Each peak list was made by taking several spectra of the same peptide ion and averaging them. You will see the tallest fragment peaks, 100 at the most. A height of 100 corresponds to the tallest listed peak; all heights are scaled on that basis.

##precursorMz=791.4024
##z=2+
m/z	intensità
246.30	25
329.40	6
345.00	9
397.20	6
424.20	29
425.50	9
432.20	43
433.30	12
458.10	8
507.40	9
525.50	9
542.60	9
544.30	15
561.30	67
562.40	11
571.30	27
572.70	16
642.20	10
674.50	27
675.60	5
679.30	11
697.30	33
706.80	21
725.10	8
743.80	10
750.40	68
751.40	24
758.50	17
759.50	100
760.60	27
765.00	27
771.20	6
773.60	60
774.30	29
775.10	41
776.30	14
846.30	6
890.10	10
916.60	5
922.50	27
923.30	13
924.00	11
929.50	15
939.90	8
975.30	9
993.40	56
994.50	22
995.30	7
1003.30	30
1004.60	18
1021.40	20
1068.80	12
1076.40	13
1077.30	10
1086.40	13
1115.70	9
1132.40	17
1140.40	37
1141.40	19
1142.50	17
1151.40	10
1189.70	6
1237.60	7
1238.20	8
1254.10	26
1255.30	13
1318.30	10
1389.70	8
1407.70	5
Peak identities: 246.30 is y2 +AR, 345.00 is y3 +V, 432.20 is y4 +S, 561.30 is y5 +E, 674.50 is y6 +L, 775.10 is y7 +T, 922.50 is y8 +M(ox), 993.40 is y9 +A, 1140.40 is y10 +M(ox), 329.40 is b4, 1021.40 is b10, 1237.60 is b12 +ES, 1407.70 is b14 +VA, 544.30 is y5-NH3, 697.30 is y13-H2O++, 424.20 is b5-H2O, 571.30 is b6-H2O, 642.20 is b7-H2O, 1132.40 is b11-H2O, 1389.70 is b14-H2O, 433.30 is y4 iso1, 562.40 is y5 iso1, 675.60 is y6 iso1, 994.50 is y9 iso1, 1141.40 is y10 iso1
Best candidate: GLGTLM(ox)AM(ox)TLESVAR
Est. probability: 99%
Close rivals: none close
Calculated mass: 1580.7902 Da
Matched intensity: 43%
Backbone bonds with an ion: 11 of 14
Source protein: Probable acyltransferase FabY (fabY, P0ADQ2)
Protein positions: 100-114
Protein's organism: Escherichia coli

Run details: Material from Escherichia coli was analysed. Fragmented using CID. The fragment scans are low resolution (about ±0.5 m/z).